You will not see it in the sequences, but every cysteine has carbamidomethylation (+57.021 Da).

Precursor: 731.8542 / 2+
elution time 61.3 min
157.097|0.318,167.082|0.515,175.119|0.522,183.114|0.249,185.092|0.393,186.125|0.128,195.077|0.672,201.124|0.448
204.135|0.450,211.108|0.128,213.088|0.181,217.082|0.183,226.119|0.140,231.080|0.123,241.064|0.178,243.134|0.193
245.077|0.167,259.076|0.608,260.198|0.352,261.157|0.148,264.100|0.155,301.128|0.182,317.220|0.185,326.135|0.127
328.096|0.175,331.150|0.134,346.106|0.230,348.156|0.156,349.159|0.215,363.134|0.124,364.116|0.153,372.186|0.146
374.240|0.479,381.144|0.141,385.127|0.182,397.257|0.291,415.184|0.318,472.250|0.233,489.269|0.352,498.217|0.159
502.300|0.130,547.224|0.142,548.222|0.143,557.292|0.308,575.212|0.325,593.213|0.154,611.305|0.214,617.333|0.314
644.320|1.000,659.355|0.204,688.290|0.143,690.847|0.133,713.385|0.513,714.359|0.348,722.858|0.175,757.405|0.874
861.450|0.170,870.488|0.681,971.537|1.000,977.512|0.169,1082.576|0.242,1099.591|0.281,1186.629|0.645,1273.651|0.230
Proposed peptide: [Acetyl]-M[Oxidation]SSQTLLSCHLK - 0.90
Chemical formula: C60H103N17O21S2
Calculated mass: 1461.6956 Da
Protein: TIN-ag-RP (100144548, A0MA79)
Protein positions: 236-247
Species: Bombyx mori
Neutral mass: 1461.694 Da
Order taken from the database: L11-K12
Ions assigned:
157.097|0.318 "none",167.082|0.515 "none",175.119|0.522 "none",183.114|0.249 "int(LS-H2O)",185.092|0.393 "none",186.125|0.128 "none",195.077|0.672 "none",201.124|0.448 "int(LS)"
204.135|0.450 "none",211.108|0.128 "none",213.088|0.181 "b2-CH4SO",217.082|0.183 "none",226.119|0.140 "none",231.080|0.123 "none",241.064|0.178 "none",243.134|0.193 "none"
245.077|0.167 "none",259.076|0.608 "b2-H2O",260.198|0.352 "y2",261.157|0.148 "none",264.100|0.155 "none",301.128|0.182 "none",317.220|0.185 "none",326.135|0.127 "none"
328.096|0.175 "none",331.150|0.134 "none",346.106|0.230 "b3-H2O",348.156|0.156 "none",349.159|0.215 "none",363.134|0.124 "none",364.116|0.153 "b3",372.186|0.146 "none"
374.240|0.479 "none",381.144|0.141 "none",385.127|0.182 "int(SCH)",397.257|0.291 "y3",415.184|0.318 "none",472.250|0.233 "none",489.269|0.352 "none",498.217|0.159 "int(LSCH)"
502.300|0.130 "none",547.224|0.142 "none",548.222|0.143 "none",557.292|0.308 "y4",575.212|0.325 "b5-H2O",593.213|0.154 "none",611.305|0.214 "none",617.333|0.314 "none"
644.320|1.000 "y5",659.355|0.204 "none",688.290|0.143 "none",690.847|0.133 "none",713.385|0.513 "none",714.359|0.348 "none",722.858|0.175 "precursor-H2O++",757.405|0.874 "y6"
861.450|0.170 "none",870.488|0.681 "y7",971.537|1.000 "y8",977.512|0.169 "none",1082.576|0.242 "y9-NH3",1099.591|0.281 "y9",1186.629|0.645 "y10",1273.651|0.230 "y11"

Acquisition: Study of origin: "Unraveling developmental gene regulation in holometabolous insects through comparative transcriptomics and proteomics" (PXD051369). The sample was obtained from Bombyx mori. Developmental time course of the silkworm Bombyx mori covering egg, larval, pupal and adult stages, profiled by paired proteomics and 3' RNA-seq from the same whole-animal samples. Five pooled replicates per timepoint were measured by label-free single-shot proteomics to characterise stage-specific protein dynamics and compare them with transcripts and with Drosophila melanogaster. Peptides were produced with trypsin as the protease. Acquisition: HCD on Orbitrap Exploris 480.